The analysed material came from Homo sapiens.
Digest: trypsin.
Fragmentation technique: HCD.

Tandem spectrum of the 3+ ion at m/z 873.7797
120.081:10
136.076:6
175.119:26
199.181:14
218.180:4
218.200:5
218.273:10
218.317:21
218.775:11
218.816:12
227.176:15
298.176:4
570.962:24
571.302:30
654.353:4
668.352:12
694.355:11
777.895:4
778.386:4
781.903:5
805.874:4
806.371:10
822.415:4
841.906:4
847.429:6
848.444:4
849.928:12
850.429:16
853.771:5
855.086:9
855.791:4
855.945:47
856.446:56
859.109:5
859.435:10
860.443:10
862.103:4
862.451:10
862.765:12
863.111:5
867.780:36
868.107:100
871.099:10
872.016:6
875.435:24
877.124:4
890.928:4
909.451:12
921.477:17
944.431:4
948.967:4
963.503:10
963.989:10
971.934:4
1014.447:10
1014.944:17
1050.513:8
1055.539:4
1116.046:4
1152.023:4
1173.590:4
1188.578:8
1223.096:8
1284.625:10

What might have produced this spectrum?
LLFFWSDRRNPHEVQPSYATR, almost certain, 99%

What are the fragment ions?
{"120.081": "imm. F", "136.076": "imm. Y", "175.119": "y1", "199.181": "a2", "227.176": "b2", "668.352": "b10^2", "694.355": "y6", "777.895": "y13^2", "822.415": "y7", "847.429": "y14-NH3^2", "849.928": "b13^2", "850.429": "b13^2+i", "855.945": "y14^2", "856.446": "y14^2+i", "867.780": "parent-H2O^3", "868.107": "parent-NH3^3", "909.451": "b7", "921.477": "y8", "963.503": "b15^2", "1050.513": "y9", "1055.539": "b17^2", "1188.578": "y19-NH3^2", "1223.096": "b20^2", "1284.625": "y11"}